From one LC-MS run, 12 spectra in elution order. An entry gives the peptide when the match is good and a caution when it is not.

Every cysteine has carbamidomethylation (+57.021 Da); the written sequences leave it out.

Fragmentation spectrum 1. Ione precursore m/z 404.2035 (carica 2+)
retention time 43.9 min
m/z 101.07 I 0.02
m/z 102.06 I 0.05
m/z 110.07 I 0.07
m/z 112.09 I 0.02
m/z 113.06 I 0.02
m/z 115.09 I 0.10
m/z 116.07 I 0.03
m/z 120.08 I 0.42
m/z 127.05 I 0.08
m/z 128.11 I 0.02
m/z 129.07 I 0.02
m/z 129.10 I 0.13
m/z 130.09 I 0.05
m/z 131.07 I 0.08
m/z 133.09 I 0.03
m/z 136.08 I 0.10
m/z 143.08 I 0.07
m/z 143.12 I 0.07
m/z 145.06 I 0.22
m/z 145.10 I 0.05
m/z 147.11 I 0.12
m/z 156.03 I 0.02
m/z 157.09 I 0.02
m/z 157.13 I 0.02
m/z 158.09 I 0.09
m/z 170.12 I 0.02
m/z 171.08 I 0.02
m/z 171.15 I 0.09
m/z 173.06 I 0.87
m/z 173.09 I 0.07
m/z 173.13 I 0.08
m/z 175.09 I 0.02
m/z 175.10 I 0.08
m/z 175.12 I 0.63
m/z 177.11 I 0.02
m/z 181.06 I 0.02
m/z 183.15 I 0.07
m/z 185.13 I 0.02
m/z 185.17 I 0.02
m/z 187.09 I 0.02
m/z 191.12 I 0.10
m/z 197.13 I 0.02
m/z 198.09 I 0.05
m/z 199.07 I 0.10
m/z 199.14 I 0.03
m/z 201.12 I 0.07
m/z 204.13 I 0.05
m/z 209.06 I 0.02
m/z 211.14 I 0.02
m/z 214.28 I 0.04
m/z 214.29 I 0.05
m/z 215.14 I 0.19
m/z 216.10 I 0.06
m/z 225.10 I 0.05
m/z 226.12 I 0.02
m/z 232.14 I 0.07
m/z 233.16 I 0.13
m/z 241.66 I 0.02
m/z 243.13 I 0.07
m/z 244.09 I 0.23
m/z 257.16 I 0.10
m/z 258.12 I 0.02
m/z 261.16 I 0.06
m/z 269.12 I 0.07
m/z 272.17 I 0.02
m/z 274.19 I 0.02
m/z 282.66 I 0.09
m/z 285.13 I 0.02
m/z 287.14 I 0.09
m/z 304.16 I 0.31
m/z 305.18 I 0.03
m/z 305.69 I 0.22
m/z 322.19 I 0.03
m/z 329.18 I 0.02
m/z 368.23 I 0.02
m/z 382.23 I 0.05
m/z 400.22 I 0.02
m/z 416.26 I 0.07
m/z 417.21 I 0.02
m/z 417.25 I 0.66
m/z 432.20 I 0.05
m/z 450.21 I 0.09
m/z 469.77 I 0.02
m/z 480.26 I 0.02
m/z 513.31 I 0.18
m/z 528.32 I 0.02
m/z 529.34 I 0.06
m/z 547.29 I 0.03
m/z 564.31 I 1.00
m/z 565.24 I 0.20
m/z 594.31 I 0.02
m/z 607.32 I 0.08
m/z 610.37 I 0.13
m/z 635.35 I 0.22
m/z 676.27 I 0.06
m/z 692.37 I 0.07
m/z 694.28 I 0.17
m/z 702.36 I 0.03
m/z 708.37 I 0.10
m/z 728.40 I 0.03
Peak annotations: 175.12 y1 +R; 304.16 y2 +E; 417.25 y3 +I; 564.31 y4 +F; 282.66 y4^2+; 635.35 y5 +A; 692.37 y6 +G; 173.06 b2 +DG; 244.09 b3 +A; 158.09 y1-NH3; 287.14 y2-NH3; 400.22 y3-NH3; 547.29 y4-NH3; 145.06 a2; 216.10 a3; 101.07 int(GA-CO); 129.07 int(GA); 215.14 int(IE-CO); 233.16 int(FI-CO); 243.13 int(IE); 261.16 int(FI); 102.06 Imm-E; 112.09 Imm-R-NH3; 120.08 Imm-F
Call: DGAFIER
How sure: 99%
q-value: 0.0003 | Neutral mass: 806.392 Da

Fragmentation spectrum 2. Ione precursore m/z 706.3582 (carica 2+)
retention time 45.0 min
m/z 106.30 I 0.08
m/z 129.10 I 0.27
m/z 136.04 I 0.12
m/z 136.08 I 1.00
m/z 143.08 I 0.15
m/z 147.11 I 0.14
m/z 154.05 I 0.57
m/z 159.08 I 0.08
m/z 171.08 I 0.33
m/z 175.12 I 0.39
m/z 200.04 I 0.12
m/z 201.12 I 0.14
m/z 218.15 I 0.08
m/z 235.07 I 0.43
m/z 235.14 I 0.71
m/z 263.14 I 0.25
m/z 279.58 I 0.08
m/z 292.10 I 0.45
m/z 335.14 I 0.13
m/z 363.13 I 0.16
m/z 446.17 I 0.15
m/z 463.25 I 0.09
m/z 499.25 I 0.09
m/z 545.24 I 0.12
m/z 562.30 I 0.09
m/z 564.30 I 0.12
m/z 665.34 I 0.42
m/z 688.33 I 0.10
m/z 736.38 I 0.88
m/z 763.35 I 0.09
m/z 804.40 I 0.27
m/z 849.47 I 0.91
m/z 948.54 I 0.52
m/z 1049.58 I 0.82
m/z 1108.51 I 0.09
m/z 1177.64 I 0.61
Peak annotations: 147.11 y1 +K; 218.15 y2 +A; 463.25 y5 +SSA; 564.30 y6 +T; 665.34 y7 +T; 736.38 y8 +A; 849.47 y9 +I; 948.54 y10 +V; 1049.58 y11 +T; 1177.64 y13 +GA; 235.07 b2 +SM[+15.9949]; 292.10 b3 +G; 363.13 b4 +A; 129.10 y1-H2O; 201.12 y2-NH3; 171.08 b2-CH4SO; 446.17 b5-H2O; 545.24 b6-H2O; 335.14 a4; 143.08 int(AA); 159.08 int(SA)
Call: SM[+15.9949]GATVIATTSSAAK
How sure: 99%
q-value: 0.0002 | Neutral mass: 1410.702 Da

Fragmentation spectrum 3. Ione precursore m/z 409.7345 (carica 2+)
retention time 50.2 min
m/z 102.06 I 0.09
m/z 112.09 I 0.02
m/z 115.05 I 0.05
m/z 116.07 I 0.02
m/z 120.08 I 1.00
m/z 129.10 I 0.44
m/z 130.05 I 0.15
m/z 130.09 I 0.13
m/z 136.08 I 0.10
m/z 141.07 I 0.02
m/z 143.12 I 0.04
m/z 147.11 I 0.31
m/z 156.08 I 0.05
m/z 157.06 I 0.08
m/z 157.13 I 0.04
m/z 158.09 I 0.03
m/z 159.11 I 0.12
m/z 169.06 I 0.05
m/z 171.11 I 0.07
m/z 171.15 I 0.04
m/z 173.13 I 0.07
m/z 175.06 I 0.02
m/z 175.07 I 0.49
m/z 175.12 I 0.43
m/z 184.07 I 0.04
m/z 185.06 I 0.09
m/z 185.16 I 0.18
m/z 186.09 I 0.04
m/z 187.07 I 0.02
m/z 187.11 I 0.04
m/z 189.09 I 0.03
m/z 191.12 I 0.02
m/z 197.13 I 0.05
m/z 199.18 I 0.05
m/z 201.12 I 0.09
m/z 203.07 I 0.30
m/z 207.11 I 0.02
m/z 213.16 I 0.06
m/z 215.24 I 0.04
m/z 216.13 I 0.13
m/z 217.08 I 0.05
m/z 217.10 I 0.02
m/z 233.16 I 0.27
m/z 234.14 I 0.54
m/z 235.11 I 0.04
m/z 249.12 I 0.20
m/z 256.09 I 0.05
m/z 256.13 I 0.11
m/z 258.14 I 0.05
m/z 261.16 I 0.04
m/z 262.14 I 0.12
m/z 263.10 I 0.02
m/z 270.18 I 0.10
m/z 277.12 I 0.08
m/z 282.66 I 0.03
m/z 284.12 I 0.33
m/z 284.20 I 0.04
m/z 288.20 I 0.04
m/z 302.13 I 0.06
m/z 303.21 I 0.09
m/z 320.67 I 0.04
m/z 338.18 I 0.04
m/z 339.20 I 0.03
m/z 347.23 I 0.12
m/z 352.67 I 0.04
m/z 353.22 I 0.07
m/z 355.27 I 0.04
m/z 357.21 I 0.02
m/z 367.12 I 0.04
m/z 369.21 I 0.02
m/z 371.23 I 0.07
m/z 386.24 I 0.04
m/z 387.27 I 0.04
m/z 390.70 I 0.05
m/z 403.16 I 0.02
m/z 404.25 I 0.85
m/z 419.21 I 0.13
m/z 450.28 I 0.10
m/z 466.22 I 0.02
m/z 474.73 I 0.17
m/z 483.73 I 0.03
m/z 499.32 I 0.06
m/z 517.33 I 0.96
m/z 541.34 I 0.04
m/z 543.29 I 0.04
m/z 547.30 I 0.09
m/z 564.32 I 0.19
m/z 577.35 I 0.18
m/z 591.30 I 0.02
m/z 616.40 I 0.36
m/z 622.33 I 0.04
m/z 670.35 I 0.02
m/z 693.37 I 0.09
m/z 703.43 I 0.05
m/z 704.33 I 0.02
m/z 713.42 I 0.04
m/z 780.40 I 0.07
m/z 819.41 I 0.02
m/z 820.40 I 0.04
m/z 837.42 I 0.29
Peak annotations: 147.11 y1 +K; 234.14 y2 +S; 347.23 y3 +L; 404.25 y4 +G; 517.33 y5 +I; 616.40 y6 +V; 703.43 y7 +S; 203.07 b2 +DS; 302.13 b3 +V; 129.10 y1-H2O; 130.09 y1-NH3; 216.13 y2-H2O; 386.24 y4-H2O; 499.32 y5-H2O; 185.06 b2-H2O; 284.12 b3-H2O; 175.07 a2; 143.12 int(IG-CO); 159.11 int(SV-CO); 171.11 int(IG); 173.13 int(LS-CO); 185.16 int(VI-CO); 187.11 int(SV); 201.12 int(LS); 213.16 int(VI); 258.14 int(GLS); 270.18 int(VIG); 284.20 int(IGL); 357.21 int(SVIG); 371.23 int(IGLS)
Call: DSVIGLSK
How sure: 99%
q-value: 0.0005 | Neutral mass: 817.454 Da

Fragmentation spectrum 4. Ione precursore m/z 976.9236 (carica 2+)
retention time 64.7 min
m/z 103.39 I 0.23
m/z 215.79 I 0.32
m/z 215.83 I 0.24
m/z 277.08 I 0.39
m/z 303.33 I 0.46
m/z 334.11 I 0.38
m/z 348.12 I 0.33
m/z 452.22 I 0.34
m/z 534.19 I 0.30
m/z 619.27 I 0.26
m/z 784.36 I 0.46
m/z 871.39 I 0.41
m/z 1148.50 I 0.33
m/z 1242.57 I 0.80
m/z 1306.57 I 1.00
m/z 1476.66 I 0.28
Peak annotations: 452.22 y4; 784.36 y8; 871.39 y9 +S; 1148.50 y11 +NY; 1306.57 y13 +SA; 1476.66 y15 +GI; 348.12 b3 +AEM[+15.9949]; 534.19 b5 +EG; 1242.57 y13-CH4SO; 277.08 int(EM[+15.9949]); 334.11 int(M[+15.9949]EG)
Call: AEM[+15.9949]EGISANYSGAGFTGM[+15.9949]K
How sure: 90%
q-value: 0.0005 | Neutral mass: 1951.833 Da

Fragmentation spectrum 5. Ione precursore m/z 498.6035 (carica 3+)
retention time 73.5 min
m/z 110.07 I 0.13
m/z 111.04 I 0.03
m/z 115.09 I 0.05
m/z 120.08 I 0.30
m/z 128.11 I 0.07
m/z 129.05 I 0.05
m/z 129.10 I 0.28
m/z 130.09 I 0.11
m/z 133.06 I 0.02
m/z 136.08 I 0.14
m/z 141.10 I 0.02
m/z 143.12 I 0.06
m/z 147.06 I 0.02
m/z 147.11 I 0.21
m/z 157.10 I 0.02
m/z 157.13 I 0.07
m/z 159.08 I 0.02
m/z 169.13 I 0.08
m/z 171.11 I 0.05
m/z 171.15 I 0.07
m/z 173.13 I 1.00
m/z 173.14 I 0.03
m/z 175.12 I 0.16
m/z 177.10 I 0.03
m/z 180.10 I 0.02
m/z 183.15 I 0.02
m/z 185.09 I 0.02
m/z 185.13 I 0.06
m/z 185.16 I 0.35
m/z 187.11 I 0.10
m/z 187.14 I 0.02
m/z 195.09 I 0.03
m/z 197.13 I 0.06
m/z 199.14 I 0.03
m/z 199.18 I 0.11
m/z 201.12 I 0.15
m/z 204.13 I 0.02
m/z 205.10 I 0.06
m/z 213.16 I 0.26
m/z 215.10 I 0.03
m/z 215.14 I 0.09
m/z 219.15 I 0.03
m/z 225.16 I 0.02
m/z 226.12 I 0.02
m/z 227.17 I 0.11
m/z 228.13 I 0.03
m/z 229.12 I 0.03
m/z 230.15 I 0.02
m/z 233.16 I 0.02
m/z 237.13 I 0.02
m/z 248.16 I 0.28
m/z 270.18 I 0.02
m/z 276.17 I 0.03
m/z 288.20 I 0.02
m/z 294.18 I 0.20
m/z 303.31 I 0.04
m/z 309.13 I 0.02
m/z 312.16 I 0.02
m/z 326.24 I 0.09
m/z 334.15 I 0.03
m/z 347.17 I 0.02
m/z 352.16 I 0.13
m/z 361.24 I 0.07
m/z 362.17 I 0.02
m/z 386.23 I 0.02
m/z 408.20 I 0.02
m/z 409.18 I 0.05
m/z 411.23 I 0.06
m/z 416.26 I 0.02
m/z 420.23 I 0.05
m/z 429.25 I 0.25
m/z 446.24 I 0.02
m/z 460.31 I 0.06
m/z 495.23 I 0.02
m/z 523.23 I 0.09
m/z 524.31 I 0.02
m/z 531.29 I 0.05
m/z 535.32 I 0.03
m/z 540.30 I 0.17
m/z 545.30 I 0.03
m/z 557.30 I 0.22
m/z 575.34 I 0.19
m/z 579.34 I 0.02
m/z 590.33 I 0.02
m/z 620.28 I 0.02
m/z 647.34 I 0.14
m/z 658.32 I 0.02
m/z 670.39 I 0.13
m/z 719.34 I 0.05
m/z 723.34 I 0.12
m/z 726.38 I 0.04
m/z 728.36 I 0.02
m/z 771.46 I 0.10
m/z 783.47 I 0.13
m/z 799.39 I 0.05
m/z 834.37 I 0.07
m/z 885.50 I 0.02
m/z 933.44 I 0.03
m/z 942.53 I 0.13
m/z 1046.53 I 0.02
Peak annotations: 147.11 y1 +K; 248.16 y2 +T; 361.24 y3 +I; 460.31 y4 +V; 575.34 y5 +D; 771.46 y7 +PV; 386.23 y7^2+; 885.50 y8 +N; 942.53 y9 +G; 540.30 y10^2+ +H; 647.34 y12^2+ +DV; 201.12 b2 +SI; 723.34 b7; 362.17 b7^2+; 129.10 y1-H2O; 130.09 y1-NH3; 230.15 y2-H2O; 531.29 y10-H2O^2+; 173.13 a2; 309.13 int(HGN); 312.16 int(PVD); 352.16 int(DVH); 408.20 int(VHGN); 409.18 int(DVHG); 524.31 int(PVDVI); 110.07 Imm-H
Call: SIDVHGNPVDVITK
How sure: 99%
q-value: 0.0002 | Neutral mass: 1492.789 Da

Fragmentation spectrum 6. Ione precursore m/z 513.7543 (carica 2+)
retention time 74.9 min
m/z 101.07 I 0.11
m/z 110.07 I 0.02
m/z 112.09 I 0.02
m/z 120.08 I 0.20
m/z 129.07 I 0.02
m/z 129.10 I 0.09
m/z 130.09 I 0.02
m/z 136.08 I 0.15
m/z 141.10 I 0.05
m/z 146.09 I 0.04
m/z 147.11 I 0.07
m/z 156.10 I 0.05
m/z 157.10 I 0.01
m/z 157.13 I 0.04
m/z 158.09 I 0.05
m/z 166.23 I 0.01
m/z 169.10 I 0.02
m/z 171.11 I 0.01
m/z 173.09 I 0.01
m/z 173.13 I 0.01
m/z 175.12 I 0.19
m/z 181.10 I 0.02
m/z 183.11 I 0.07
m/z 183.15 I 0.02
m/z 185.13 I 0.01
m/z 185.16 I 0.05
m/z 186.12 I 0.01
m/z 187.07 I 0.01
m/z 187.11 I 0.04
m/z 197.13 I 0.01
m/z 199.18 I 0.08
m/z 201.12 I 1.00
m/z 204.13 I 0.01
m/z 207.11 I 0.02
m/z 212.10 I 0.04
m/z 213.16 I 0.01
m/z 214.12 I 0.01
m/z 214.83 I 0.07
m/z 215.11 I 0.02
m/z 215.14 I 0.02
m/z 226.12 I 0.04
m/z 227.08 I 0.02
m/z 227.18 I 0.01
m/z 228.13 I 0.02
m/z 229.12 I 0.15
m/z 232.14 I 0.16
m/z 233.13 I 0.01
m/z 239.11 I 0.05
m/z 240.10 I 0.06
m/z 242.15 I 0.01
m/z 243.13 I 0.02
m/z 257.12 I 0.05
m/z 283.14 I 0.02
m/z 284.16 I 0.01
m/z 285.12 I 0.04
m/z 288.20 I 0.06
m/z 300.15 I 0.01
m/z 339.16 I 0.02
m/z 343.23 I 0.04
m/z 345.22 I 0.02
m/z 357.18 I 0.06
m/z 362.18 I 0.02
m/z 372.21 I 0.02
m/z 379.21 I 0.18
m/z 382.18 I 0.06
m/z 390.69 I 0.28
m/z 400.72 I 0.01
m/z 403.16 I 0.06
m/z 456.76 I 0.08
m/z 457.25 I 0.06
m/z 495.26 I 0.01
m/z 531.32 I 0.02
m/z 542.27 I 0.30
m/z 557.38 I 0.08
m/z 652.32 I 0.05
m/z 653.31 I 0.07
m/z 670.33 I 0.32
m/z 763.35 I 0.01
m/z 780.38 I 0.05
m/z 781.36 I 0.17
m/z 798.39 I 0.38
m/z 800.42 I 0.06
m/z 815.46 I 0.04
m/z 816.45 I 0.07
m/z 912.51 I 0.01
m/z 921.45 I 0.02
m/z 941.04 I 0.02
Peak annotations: 175.12 y1 +R; 232.14 y2 +G; 379.21 y3 +F; 542.27 y4 +Y; 670.33 y5 +Q; 798.39 y6 +Q; 229.12 b2 +DI; 357.18 b3 +Q; 158.09 y1-NH3; 215.11 y2-NH3; 362.18 y3-NH3; 653.31 y5-NH3; 781.36 y6-NH3; 339.16 b3-H2O; 201.12 a2; 242.15 int(IQ); 257.12 int(QQ); 101.07 Imm-Q; 112.09 Imm-R-NH3; 120.08 Imm-F; 136.08 Imm-Y
Call: DIQQYFGR
How sure: 99%
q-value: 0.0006 | Neutral mass: 1025.494 Da

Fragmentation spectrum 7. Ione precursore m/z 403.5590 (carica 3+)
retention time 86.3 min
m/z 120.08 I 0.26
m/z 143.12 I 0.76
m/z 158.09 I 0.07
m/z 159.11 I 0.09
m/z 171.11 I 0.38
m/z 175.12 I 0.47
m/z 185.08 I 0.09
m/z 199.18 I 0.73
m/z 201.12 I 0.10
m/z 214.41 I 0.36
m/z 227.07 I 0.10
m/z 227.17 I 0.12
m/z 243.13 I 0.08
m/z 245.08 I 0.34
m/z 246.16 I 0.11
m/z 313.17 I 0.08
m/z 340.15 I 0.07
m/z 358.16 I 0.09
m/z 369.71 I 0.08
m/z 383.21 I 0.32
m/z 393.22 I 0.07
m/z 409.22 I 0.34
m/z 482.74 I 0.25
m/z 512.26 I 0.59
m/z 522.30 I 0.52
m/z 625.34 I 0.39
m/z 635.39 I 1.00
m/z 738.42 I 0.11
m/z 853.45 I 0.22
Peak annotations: 175.12 y1 +R; 246.16 y2 +A; 383.21 y3 +H; 512.26 y4 +E; 625.34 y5 +L; 313.17 y5^2+; 738.42 y6 +L; 369.71 y6^2+; 853.45 y7 +D; 227.17 b2 +LI; 158.09 y1-NH3; 482.74 y8-H2O^2+; 199.18 a2; 227.07 int(ED-H2O); 243.13 int(IE); 245.08 int(ED); 340.15 int(IED-H2O); 358.16 int(IED)
Call: LIEDLLEHAR
How sure: 99%
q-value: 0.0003 | Neutral mass: 1207.655 Da

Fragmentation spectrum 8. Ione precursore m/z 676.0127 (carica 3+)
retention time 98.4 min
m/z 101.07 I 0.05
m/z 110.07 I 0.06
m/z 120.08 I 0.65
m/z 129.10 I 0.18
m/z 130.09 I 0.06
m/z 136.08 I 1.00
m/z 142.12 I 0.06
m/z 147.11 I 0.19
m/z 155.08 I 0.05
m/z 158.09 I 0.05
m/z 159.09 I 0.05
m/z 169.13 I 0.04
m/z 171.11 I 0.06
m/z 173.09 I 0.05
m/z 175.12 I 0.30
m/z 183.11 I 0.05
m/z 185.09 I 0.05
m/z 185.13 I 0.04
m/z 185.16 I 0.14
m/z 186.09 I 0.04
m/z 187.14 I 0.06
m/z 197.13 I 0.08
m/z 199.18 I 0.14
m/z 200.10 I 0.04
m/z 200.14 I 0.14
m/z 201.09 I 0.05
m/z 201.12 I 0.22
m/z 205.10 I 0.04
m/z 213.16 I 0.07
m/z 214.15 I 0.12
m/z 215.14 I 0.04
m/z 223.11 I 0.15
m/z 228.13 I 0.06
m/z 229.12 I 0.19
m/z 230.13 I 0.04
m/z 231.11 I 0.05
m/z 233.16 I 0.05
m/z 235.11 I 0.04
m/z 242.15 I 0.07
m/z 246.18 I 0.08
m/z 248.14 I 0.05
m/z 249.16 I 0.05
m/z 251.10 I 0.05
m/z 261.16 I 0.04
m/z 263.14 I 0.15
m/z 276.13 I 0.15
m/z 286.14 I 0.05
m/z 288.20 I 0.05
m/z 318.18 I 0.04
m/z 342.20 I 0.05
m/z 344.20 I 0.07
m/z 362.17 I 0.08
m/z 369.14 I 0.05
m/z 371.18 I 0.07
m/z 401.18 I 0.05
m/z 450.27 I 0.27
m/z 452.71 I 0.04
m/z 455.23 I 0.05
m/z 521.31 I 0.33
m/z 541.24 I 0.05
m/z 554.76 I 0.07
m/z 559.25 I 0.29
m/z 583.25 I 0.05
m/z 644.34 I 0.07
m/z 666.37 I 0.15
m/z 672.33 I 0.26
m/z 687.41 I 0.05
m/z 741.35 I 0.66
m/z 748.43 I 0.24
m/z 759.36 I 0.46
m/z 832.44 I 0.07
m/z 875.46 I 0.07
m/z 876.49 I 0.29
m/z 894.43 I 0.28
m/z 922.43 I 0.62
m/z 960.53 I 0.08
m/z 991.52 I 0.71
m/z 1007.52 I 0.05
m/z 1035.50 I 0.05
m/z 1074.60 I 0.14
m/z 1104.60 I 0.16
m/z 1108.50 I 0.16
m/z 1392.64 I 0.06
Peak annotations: 147.11 y1 +K; 246.18 y2 +V; 197.13 y3^2+ +F; 450.27 y4 +G; 521.31 y5 +A; 261.16 y5^2+; 748.43 y7 +NI; 876.49 y9 +GA; 991.52 y10 +D; 1104.60 y11 +I; 401.18 b3 +RED; 559.25 b5 +GT; 672.33 b6 +I; 759.36 b7 +S; 922.43 b8 +Y; 1035.50 b9 +I; 1392.64 b13; 129.10 y1-H2O; 130.09 y1-NH3; 541.24 b5-H2O; 741.35 b7-H2O; 371.18 b7-H2O^2+; 452.71 b8-H2O^2+; 644.34 a6; 894.43 a8; 1007.52 a9; 158.09 int(AN-CO); 183.11 int(IS-H2O); 185.13 int(IA); 186.09 int(AN); 187.14 int(TI-CO); 200.14 int(NI-CO); 201.12 int(IS); 205.10 int(GF); 215.14 int(TI); 223.11 int(SY-CO); 228.13 int(NI); 229.12 int(ID); 242.15 int(IAG); 251.10 int(SY); 276.13 int(AGF); 286.14 int(IDG); 120.08 Imm-F; 136.08 Imm-Y
Call: REDGTISYIDGANIAGFVK
How sure: 99%
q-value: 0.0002 | Neutral mass: 2025.016 Da

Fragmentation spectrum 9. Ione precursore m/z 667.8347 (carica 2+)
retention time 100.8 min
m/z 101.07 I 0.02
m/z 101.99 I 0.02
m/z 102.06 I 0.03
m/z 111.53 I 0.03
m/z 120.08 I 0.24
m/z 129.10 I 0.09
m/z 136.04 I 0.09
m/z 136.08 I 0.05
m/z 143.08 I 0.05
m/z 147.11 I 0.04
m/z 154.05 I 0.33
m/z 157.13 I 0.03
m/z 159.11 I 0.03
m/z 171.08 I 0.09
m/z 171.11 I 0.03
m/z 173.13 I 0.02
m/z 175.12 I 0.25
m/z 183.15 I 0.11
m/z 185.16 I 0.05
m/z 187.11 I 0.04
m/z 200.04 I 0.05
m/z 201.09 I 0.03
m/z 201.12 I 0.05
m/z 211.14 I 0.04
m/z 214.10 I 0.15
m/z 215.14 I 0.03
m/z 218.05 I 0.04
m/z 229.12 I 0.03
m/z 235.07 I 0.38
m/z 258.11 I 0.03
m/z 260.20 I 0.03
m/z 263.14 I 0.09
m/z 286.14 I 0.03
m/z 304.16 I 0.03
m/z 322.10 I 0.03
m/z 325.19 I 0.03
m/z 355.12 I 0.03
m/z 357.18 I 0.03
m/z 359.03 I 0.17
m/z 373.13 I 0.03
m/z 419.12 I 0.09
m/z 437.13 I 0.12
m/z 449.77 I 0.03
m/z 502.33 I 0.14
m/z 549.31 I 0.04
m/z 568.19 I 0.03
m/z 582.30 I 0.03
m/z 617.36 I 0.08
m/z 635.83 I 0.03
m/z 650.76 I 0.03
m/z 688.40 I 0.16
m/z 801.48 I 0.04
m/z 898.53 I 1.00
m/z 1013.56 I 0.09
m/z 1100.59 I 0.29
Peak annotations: 175.12 y1 +R; 502.33 y4 +LLT; 617.36 y5 +D; 688.40 y6 +A; 801.48 y7 +I; 898.53 y8 +P; 449.77 y8^2+; 1013.56 y9 +D; 1100.59 y10 +S; 235.07 b2 +SM[+15.9949]; 322.10 b3 +S; 437.13 b4 +D; 171.08 b2-CH4SO; 258.11 b3-CH4SO; 373.13 b4-CH4SO; 419.12 b4-H2O; 183.15 int(PI-CO); 201.12 int(DL-CO); 211.14 int(PI); 215.14 int(LT); 229.12 int(DL)
Call: SM[+15.9949]SDPIADLLTR
How sure: 99%
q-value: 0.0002 | Neutral mass: 1333.655 Da

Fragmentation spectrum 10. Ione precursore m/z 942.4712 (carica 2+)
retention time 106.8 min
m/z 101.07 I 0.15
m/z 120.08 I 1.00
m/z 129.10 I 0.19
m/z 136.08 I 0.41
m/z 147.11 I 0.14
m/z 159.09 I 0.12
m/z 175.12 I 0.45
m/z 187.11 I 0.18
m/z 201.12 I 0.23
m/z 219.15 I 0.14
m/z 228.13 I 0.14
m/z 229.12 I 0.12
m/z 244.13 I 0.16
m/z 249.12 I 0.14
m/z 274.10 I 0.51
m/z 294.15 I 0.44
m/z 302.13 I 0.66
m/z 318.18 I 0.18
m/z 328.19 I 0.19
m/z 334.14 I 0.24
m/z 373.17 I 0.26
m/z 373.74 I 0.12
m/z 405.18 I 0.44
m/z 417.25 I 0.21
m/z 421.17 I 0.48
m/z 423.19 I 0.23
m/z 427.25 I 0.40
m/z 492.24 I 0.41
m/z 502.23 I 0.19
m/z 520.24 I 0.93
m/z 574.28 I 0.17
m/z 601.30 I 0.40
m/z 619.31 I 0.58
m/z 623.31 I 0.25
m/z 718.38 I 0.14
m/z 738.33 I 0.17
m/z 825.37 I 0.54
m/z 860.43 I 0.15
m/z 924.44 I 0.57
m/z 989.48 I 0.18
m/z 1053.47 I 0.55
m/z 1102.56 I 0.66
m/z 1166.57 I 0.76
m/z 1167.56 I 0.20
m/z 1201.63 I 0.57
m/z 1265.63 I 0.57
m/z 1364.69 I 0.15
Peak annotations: 147.11 y1 +K; 294.15 y2 +M[+15.9949]; 423.19 y3 +E; 623.31 y5 +TV; 738.33 y6 +D; 825.37 y7 +S; 924.44 y8 +V; 1053.47 y9 +E; 1166.57 y10 +L; 1265.63 y11 +V; 1364.69 y12 +V; 187.11 b2 +VS; 302.13 b3 +D; 373.17 b4 +A; 520.24 b5 +F; 619.31 b6 +V; 718.38 b7 +V; 129.10 y1-H2O; 405.18 y3-H2O; 989.48 y9-CH4SO; 1102.56 y10-CH4SO; 1201.63 y11-CH4SO; 502.23 b5-H2O; 601.30 b6-H2O; 492.24 a5; 201.12 int(TV); 229.12 int(EV); 274.10 int(SDA); 318.18 int(AFV); 334.14 int(DAF); 417.25 int(AFVV); 421.17 int(SDAF); 120.08 Imm-F
Call: VSDAFVVLEVSDTVEM[+15.9949]K
How sure: 99%
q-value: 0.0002 | Neutral mass: 1882.928 Da

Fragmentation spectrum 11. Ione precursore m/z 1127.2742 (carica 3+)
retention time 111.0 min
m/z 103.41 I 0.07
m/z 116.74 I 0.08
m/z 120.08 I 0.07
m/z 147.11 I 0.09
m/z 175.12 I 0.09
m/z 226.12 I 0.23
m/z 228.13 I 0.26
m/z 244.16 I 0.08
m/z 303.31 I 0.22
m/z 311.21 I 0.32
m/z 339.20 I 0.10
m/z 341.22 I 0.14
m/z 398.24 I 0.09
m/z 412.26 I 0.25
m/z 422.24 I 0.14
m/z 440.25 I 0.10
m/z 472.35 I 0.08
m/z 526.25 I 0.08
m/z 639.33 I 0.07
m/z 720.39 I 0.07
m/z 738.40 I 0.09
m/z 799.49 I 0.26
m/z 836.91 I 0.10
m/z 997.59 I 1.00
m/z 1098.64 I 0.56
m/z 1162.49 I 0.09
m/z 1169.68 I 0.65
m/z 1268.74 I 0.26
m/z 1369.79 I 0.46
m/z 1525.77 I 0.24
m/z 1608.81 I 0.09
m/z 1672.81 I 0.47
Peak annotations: 147.11 y1 +K; 472.35 y4 +IVI; 799.49 y7 +PTE; 997.59 y9 +PT; 1098.64 y10 +T; 1169.68 y11 +A; 1268.74 y12 +V; 1369.79 y13 +T; 228.13 b2 +LN; 341.22 b3 +L; 412.26 b4 +A; 1525.77 b14; 1672.81 b15 +M[+15.9949]; 836.91 b15^2+; 1608.81 b15-CH4SO; 226.12 int(PAG); 339.20 int(PAGI); 398.24 int(NLAV); 440.25 int(PAGIT); 526.25 int(PTPTE); 639.33 int(PTPTEI); 120.08 Imm-F
Call: LNLAVGFSHPVNFEM[+15.9949]PAGITVATPTPTEIVIK
How sure: 90%
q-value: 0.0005 | Neutral mass: 3378.801 Da

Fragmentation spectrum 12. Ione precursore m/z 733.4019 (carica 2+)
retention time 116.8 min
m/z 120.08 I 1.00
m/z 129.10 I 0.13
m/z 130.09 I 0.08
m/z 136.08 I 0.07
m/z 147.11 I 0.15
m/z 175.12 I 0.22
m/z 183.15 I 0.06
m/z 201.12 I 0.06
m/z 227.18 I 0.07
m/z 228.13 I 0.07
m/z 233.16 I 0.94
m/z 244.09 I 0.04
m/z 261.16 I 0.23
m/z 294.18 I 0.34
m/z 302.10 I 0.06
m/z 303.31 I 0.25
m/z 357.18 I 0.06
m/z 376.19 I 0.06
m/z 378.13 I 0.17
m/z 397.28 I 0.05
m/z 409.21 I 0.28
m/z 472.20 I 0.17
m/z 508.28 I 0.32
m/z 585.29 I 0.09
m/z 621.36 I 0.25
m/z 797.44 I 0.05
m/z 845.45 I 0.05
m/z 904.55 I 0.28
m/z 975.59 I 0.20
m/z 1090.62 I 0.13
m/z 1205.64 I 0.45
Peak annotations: 147.11 y1 +K; 294.18 y2 +F; 409.21 y3 +D; 508.28 y4 +V; 621.36 y5 +L; 904.55 y8 +GLI; 975.59 y9 +A; 1090.62 y10 +D; 1205.64 y11 +D; 261.16 b2 +LF; 376.19 b3 +D; 845.45 b8; 129.10 y1-H2O; 130.09 y1-NH3; 233.16 a2; 227.18 int(LI); 244.09 int(DAG); 302.10 int(DDA); 357.18 int(DAGL); 378.13 int(FDD); 397.28 int(GLIL); 120.08 Imm-F
Call: LFDDAGLILVDFK
How sure: 50%
Other contenders: LFDDAGLLLVDFK 50%
Neutral mass: 1464.789 Da

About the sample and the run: Peptides were generated by digestion with trypsin. Acquisition was done on Q Exactive HF.